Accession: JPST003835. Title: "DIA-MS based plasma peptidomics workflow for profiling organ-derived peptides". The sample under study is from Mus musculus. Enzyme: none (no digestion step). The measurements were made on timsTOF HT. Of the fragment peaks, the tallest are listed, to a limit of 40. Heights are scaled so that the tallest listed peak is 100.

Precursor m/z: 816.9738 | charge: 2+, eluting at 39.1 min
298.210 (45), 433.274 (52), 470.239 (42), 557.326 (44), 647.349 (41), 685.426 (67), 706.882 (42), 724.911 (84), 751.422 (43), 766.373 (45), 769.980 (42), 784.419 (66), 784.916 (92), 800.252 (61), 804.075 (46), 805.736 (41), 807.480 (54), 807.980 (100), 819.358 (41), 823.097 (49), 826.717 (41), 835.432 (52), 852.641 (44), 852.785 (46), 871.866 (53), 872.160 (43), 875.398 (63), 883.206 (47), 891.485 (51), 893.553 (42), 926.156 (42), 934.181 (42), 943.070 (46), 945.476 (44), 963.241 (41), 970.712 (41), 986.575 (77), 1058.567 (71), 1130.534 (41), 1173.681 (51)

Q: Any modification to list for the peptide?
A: The answer is no.

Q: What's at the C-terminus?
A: That is leucine or isoleucine (L/I).

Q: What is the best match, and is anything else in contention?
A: ALLYWTSLKPEKAL
Confidence: secure, 99%

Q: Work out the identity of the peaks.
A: 807.980 parent-H2O 2+ | 724.911 y12 2+ | 986.575 y9 | 685.426 y6 | 835.432 b7 | 1173.681 b10 | 298.210 b3 | 557.326 y5 | 751.422 b13 2+ | 647.349 b5